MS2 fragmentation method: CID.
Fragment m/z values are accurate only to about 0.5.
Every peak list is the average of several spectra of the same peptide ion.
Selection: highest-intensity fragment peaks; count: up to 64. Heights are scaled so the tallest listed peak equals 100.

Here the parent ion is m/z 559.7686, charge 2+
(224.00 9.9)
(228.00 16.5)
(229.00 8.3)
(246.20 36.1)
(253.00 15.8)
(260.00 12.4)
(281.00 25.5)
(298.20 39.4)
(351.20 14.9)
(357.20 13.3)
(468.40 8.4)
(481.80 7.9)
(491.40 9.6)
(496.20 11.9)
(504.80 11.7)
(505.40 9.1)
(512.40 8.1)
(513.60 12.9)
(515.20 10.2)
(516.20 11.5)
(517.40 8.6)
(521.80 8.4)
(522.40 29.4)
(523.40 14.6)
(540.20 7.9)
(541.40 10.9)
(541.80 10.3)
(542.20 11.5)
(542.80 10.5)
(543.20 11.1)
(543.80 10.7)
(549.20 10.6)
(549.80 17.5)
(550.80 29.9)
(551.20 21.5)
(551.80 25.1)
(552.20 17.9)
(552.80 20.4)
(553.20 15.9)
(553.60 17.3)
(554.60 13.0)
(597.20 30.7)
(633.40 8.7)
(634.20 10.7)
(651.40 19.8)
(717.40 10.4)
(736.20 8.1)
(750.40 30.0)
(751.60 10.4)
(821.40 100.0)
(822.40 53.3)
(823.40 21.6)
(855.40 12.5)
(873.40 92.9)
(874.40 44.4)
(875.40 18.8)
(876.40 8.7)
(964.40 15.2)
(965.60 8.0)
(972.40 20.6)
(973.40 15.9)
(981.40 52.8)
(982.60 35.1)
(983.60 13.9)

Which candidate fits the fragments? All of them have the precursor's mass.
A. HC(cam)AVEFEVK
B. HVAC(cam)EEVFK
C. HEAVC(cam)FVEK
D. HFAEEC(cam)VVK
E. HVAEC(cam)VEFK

Option A.

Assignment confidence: confident
Peak assignments: y2 at 246.20, y4 at 522.40, y5 at 651.40, y6 at 750.40, y7 at 821.40, y8 at 981.40, y8 2+ at 491.40, b2 at 298.20, b5 at 597.20, b7 at 873.40, b8 at 972.40, y3-H2O at 357.20, b3-H2O at 351.20, b7-H2O at 855.40, prec-H2O 2+ at 550.80, y6 iso1 at 751.60, y7 iso1 at 822.40, b7 iso1 at 874.40, b8 iso1 at 973.40, y8 iso1 at 982.60